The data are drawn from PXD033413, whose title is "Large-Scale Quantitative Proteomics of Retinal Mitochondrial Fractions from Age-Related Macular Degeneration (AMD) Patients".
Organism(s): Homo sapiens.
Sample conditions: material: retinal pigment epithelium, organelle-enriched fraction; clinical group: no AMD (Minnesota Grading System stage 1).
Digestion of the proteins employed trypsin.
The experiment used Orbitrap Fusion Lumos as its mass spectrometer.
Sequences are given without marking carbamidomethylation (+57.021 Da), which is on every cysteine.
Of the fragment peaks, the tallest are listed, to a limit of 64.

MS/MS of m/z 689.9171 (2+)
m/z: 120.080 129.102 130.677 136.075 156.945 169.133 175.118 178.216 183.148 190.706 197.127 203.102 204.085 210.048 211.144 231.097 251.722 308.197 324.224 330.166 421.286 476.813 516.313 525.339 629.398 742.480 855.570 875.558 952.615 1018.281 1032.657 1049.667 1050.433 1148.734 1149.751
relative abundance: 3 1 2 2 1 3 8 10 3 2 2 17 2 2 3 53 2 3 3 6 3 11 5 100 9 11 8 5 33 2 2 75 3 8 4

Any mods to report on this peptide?
None to report.

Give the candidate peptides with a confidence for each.
TEVPPLLLILDR
Est. probability: 99%

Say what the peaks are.
525.34 is y9++ | 1049.67 is y9 | 231.10 is b2 | 952.62 is y8 | 203.10 is a2 | 742.48 is y6 | 476.81 is y8++ | 629.40 is y5 | 175.12 is y1 | 1148.73 is y10 | 855.57 is y7 | 330.17 is b3 | 516.31 is y4 | 211.14 is internal PL | 183.15 is internal PL-CO | 169.13 is internal VP-CO | 308.20 is internal PPL | 197.13 is internal VP | 1032.66 is y9-NH3

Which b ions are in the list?
b2 and b3.

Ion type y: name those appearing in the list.
y1, y4, y5, y6, y7, y8, y9 and y10.